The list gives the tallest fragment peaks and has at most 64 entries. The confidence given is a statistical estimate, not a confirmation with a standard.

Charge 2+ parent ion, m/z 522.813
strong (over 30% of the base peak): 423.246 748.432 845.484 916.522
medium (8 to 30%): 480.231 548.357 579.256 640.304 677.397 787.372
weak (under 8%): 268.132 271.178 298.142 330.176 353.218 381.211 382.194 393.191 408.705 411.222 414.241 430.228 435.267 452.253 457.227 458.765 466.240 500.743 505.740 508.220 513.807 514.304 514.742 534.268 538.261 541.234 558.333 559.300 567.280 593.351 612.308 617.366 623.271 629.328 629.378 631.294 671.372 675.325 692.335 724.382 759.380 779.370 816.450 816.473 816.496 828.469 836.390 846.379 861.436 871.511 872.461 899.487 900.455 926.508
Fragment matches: 845.48 -> y7 | 748.43 -> y6 | 423.25 -> y7²⁺ | 916.52 -> y8 | 677.40 -> y5 | 548.36 -> y4 | 435.27 -> y3 | 514.30 -> precursor-NH3²⁺ | 458.77 -> y8²⁺ | 411.22 -> int(PAEL) | 513.81 -> precursor-H2O²⁺ | 414.24 -> y7-H2O²⁺ | 671.37 -> int(PAELFI) | 899.49 -> y8-NH3 | 271.18 -> y2-NH3
Peptide call: KAPAELFIR, 0.99
Molecular formula: C49H81N13O12; Intensity explained: 58%; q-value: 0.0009; Residues whose order the peaks leave open: F7-R9

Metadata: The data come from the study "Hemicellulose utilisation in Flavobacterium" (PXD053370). Sample organism: Flavobacterium sp. F52. The sample: strain: DSM2064 (UW101); material: whole cells; medium: minimal A medium with xyloglucan. The peptides result from digestion with trypsin. Instrument | Orbitrap Fusion.